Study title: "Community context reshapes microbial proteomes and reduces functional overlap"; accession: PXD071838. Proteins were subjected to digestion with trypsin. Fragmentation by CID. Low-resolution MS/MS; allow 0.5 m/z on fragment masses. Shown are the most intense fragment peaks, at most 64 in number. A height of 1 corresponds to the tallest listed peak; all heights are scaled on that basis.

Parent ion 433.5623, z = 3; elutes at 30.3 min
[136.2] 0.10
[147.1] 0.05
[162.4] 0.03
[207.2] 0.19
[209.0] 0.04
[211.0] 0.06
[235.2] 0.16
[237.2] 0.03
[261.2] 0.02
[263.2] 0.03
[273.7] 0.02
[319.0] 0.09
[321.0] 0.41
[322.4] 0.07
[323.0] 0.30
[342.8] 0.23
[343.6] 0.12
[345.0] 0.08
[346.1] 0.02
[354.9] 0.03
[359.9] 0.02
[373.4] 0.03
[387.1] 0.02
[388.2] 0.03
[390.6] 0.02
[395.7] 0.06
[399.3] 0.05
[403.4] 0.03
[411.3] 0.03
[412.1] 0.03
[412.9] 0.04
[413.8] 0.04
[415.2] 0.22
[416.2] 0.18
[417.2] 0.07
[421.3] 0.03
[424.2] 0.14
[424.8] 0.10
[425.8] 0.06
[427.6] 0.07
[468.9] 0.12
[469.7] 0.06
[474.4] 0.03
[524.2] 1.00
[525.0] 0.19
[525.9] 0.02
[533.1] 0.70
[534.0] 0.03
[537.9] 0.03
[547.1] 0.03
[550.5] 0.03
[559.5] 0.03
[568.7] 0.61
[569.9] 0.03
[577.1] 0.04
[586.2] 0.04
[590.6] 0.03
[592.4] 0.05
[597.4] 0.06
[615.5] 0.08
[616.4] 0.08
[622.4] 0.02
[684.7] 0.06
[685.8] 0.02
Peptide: YAQDHPILVDK, 99%
Formula: C59H91N15O18; Calculated monoisotopic mass: 1297.6667 Da; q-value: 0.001; Organism: Butyrivibrio fibrisolvens; Precursor neutral mass: 1297.665 Da; Residues the ladder does not order: D4-H5, P6-I7, L8-K11
Assignments:
474.4 y4
684.7 y6 +PI
342.8 y6++
468.9 y8++ +DH
533.1 y9++ +Q
568.7 y10++ +A
235.2 b2 +YA
615.5 b5 +QDH
524.2 y9-H2O++
207.2 a2
136.2 immonium Y
685.8 y6 M+1